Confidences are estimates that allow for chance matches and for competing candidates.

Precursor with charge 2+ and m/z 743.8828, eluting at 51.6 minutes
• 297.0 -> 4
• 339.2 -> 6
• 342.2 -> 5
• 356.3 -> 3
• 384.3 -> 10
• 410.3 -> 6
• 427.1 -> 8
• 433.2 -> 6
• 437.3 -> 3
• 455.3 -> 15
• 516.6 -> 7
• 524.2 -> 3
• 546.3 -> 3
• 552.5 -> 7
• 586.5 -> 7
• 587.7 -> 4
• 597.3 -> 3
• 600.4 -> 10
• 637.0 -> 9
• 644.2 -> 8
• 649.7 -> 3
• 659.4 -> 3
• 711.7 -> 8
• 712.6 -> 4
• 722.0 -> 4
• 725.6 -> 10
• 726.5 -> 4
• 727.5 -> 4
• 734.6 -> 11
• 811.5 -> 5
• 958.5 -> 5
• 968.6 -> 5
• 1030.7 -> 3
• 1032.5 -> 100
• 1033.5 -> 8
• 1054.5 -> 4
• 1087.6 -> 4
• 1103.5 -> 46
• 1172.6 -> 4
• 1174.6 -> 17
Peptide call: AGALAAPM(+15.99)EIIEER (0.99)
Error: +0.9 ppm
Matched intensity: 63%
Measured neutral mass: 1485.751 Da
Order taken from the database: A1-A3, P7-E9, E12-R14
Ion assignments:
  356.3 a5
  384.3 b5
  433.2 y3
  437.3 b6-18
  455.3 b6
  546.3 y4
  644.2 y11^2
  659.4 y5
  734.6 precursor-18^2
  1032.5 y8
  1033.5 y8 iso1
  1054.5 b11
  1103.5 y9
  1174.6 y10

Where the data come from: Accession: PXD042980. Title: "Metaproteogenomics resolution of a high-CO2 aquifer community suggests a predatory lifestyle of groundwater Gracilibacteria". Metaproteogenomics of a high-CO2 cold-water geyser groundwater community enriched in Gracilibacteria, sampled over a 12-day time series. Groundwater was sequentially filtered onto 0.2-µm and 0.1-µm filters; metaproteomes were measured for a time series of 0.2-µm filters, pooled size fractions and a bulk 0.1-µm filter to infer Gracilibacteria lifestyle from expressed proteins. Experimental condition: organism: groundwater microbial community; material: filtered groundwater biomass; setting: high-CO2 cold-water geyser groundwater; extract: SDS protein extract, in-gel tryptic digest. Proteolysis was carried out with trypsin. Fragmentation by CID; spectra measured on LTQ Orbitrap Elite. Low-resolution MS/MS; allow 0.5 m/z on fragment masses.